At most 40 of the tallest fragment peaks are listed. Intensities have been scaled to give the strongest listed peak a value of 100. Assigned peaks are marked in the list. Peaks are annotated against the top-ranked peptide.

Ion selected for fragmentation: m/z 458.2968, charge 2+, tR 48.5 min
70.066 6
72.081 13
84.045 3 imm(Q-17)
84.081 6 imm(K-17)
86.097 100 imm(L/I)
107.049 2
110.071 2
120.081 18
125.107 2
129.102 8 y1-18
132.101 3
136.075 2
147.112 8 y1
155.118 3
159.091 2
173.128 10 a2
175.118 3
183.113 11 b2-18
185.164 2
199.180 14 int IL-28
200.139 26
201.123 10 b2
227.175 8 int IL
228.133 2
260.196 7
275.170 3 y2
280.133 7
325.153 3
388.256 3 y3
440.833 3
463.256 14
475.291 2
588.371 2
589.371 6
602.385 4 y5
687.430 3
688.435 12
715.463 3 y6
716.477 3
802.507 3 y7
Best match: LSLTILQK - fair or LSIDKVLK - speculative
More than one peptide fits the precursor and some of the fragments.
Neutral mass: 914.579 Da

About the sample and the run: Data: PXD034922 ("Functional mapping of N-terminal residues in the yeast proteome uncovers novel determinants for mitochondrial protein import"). Organism(s): Saccharomyces cerevisiae. The study tests whether N-terminal acetyltransferases NatA, NatB and NatC bind translating ribosomes that make specific sets of proteins, especially mitochondrial precursors for NatC. Protein A-tagged catalytic subunits (Ard1p, Nat3p, Mak3p) were immunoprecipitated by selective translating ribosome affinity purification, with an untagged strain as control. Co-purified proteins were identified by label-free LC-MS/MS in two independent experiments. Experimental condition: strain: BY4741; material: cells; genotype: ARD1-protein A tagged; treatment: bait Ard1p (NatA); extract: IgG affinity purification of translating ribosomes (sel-TRAP). Proteins were digested with trypsin. The instrument was Q Exactive, and the fragmentation method was HCD.